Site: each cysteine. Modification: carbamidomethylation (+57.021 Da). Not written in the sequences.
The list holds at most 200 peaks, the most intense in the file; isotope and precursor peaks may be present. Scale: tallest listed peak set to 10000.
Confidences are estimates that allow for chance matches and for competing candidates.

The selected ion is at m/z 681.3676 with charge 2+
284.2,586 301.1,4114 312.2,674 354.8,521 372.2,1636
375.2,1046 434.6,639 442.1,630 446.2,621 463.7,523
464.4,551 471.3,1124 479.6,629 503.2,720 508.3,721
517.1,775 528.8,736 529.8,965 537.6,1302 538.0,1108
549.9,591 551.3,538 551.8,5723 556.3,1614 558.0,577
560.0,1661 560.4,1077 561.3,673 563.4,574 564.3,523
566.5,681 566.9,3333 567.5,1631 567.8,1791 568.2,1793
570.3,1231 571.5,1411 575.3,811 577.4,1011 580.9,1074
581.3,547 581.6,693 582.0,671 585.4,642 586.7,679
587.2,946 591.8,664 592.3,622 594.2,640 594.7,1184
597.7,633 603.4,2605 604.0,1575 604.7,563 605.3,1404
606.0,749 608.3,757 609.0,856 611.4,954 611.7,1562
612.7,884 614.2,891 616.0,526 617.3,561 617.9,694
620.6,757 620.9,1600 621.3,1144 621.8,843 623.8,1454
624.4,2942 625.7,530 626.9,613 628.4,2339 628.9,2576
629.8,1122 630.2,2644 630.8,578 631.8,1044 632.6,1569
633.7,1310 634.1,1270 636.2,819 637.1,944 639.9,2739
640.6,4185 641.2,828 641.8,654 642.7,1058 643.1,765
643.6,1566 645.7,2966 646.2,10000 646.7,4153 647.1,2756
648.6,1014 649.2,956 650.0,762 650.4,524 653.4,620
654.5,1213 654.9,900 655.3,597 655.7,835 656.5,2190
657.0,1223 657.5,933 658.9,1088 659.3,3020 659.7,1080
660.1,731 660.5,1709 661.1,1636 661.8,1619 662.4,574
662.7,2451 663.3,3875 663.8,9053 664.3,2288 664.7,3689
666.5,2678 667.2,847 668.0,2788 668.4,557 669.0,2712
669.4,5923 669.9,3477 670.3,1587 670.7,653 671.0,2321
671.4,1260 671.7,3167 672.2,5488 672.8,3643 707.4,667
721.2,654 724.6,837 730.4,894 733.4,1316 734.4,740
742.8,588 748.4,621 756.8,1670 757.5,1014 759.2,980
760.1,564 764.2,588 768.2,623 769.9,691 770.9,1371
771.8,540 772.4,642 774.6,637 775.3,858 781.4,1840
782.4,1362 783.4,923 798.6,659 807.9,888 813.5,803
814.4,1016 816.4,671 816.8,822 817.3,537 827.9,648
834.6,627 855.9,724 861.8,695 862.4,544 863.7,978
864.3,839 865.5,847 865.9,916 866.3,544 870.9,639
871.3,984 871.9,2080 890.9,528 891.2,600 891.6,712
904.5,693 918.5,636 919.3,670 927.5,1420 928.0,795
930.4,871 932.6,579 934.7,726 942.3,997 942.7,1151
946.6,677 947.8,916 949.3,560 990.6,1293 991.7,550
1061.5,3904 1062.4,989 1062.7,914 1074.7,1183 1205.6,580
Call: GVMFNKDVVAPGK, 0.98
Elemental formula: C61H100N16O17S; Monoisotopic mass: 1360.7173 Da; Backbone bonds with an ion: 8 of 12; Measured neutral mass: 1360.721 Da
Peaks accounted for: 301.1 [y3], 372.2 [y4], 471.3 [y5], 570.3 [y6], 813.5 [y8], 927.5 [y9], 1074.7 [y10], 1205.6 [y11], 990.6 [b9], 1061.5 [b10], 659.3 [b6-H2O], 775.3 [b7-NH3], 672.2 [p-H2O++], 991.7 [b9 13C], 1062.4 [b10 13C]

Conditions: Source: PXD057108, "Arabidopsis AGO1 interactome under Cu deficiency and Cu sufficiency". Species: Arabidopsis thaliana. Seedlings grown 12 days on Cu-sufficient or Cu-deficient plates; TST-AGO1 complexes purified on Strep-Tactin XT; short SDS-PAGE, in-gel trypsin digestion, C18 desalting; nanoLC C18 60 min gradient, Orbitrap Fusion positive DDA Top50 with CID ion-trap MS/MS. Proteolysis was carried out with trypsin. Fragmentation by CID; spectra measured on Orbitrap Fusion. Fragment masses are of low resolution, good to about 0.5 m/z.